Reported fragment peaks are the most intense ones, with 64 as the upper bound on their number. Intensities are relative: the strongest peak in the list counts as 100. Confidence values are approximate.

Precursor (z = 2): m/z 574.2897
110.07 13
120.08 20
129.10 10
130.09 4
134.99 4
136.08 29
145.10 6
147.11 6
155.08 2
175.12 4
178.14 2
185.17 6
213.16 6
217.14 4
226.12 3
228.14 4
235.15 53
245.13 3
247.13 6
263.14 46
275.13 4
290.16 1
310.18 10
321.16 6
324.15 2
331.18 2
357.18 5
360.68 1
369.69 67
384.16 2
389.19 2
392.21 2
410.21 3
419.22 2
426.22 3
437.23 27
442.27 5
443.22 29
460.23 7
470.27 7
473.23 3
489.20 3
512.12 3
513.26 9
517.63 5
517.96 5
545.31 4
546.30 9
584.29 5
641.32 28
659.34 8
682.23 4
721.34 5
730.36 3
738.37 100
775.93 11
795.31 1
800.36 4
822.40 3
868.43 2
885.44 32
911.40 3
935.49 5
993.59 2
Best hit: YVFPGASHNR, probability 99%
Modifications: none | Monoisotopic mass: 1146.5570 Da | Cleavages seen: 6 of 9 | Order not shown by the fragments: Y1-V2, S7-N9
Peak labels: imm. H = 110.07, imm. F = 120.08, imm. Y = 136.08, PG internal = 155.08, y1 = 175.12, PGA internal = 226.12, a2 = 235.15, b2-H2O = 245.13, b2 = 263.14, y6++ = 321.16, y7-H2O++ = 360.68, y7++ = 369.69, b3 = 410.21, y8++ = 443.22, y4 = 513.26, y5 = 584.29, y6 = 641.32, y7-NH3 = 721.34, y7 = 738.37, y8 = 885.44

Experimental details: The origin of the sample is Homo sapiens. The experiment used HCD for fragmentation.